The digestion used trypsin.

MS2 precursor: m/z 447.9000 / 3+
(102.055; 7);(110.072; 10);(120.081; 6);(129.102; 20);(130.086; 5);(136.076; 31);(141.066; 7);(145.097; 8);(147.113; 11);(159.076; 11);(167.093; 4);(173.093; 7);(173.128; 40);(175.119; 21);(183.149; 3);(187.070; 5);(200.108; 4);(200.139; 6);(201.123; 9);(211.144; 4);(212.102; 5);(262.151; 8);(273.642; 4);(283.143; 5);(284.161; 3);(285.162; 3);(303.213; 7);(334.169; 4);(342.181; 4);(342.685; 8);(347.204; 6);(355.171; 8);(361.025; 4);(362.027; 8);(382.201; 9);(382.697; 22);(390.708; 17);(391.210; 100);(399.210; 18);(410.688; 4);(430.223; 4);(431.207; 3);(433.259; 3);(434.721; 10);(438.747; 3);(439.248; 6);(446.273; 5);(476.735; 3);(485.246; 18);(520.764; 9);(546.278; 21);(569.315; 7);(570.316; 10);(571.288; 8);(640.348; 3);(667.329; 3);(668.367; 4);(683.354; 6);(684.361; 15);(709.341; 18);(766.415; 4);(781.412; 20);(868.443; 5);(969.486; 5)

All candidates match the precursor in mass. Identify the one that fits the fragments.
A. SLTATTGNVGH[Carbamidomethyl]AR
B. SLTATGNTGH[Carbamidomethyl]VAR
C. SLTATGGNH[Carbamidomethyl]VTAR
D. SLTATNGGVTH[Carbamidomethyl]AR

C

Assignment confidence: 90%
Peak annotations: H immonium at 110.072 | a2 at 173.128 | y1 at 175.119 | b2 at 201.123 | b3-18 at 284.161 | y3 at 347.204 | y8^2 at 434.721 | y4 at 446.273 | y9-17^2 at 476.735 | y9^2 at 485.246 | y10^2 at 520.764 | y11^2 at 571.288 | y5 at 640.348 | y8 at 868.443 | y9 at 969.486